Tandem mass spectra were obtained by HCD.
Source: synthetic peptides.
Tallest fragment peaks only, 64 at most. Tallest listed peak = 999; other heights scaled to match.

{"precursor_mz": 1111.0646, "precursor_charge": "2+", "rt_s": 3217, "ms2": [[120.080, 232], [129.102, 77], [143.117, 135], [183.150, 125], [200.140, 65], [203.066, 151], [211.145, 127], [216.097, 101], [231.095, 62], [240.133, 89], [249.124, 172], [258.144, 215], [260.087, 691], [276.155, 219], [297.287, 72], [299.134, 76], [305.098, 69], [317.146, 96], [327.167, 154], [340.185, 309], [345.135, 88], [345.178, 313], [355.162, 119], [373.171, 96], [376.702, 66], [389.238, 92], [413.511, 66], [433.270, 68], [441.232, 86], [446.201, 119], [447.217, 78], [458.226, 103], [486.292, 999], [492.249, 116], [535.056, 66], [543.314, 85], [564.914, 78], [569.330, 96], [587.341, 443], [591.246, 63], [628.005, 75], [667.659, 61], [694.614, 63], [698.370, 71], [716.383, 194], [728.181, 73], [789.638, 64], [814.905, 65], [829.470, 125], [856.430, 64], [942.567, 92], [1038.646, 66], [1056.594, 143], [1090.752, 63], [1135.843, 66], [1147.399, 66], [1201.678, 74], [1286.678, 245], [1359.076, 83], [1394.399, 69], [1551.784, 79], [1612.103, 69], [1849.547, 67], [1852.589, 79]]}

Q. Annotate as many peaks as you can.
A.
y2 +EK	276.155
y3 +L	389.238
y4 +P	486.292
y5 +T	587.341
y6 +E	716.383
y7 +L	829.470
y9 +NL	1056.594
y11 +TE	1286.678
b2 +SD	203.066
b3 +G	260.087
b4 +I	373.171
y1-H2O	129.102
y2-H2O	258.144
y5-H2O	569.330
y6-H2O	698.370
b4-H2O	355.162
a4	345.178
internal-PL-CO	183.150
internal-PL	211.145
internal-TN	216.097
internal-FT	249.124
internal-TNT-H2O	299.134
internal-TNT	317.146
internal-PLE	340.185
internal-LETP	441.232
internal-TENL	458.226
F immonium	120.080

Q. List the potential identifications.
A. SDGIFTNTVTENLLETPLEK (prob. 0.99)

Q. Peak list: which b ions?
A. b2, b3 and b4.

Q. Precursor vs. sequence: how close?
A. The mass error is -0.7 ppm, as the calculated m/z is 1111.0654.